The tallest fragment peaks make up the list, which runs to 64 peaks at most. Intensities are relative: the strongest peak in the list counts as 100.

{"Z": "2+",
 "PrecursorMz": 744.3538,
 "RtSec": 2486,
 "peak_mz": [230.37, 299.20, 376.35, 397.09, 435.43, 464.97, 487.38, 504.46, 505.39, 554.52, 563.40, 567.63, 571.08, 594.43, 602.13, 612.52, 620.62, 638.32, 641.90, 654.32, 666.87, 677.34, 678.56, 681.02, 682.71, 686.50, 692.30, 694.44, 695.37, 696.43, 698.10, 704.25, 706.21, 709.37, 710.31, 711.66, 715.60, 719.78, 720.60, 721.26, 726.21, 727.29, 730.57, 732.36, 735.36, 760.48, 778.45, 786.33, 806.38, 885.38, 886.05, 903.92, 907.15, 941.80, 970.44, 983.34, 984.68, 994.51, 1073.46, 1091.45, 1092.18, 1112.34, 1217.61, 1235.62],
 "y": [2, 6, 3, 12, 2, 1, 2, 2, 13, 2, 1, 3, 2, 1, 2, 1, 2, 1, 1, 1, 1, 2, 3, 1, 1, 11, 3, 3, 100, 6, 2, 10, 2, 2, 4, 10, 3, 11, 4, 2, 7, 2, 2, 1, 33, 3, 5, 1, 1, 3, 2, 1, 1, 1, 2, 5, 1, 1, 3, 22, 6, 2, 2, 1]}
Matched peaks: y1 +K[TMT6plex] (376.35), y2 +E (505.39), y5 +GTD (778.45), y8 +PSE (1091.45), b1 +[TMT6plex]-S[Phospho] (397.09), b4 +PSE (710.31), b7 +GTD (983.34), y4-17 (704.25), y5-18 (760.48), y8-18 (1073.46), b4-18 (692.30), b7-98 (885.38), p-98^2+ (695.37), p-18^2+ (735.36)
Match: [TMT6plex]-S[Phospho]PSEGTDEK[TMT6plex]
Reliability: 99%
Competing matches: none
Modifications: a TMT 6/10/11-plex tag on the N-terminus, phosphorylation on S1 and a TMT 6/10/11-plex tag on K9 | Theoretical neutral mass: 1486.6958 Da | Error: -1.9 ppm | Bond coverage: 4 of 8 | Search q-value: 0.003 | Source protein: PH and SEC7 domain-containing protein 3 (Psd3, Q2PFD7) | Species: Mus musculus | Stretches of unproven order: P2-E4, G5-D7

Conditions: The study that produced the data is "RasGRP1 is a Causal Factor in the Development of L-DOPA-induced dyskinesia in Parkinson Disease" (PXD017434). The sample was sourced from Mus musculus. Sample conditions: material: striatum; treatment: L-DOPA; extract: phosphopeptide enrichment (Fe-NTA). Enzyme: trypsin. MS instrument: Orbitrap Fusion | fragmentation: CID. Fragment m/z values are accurate only to about 0.5.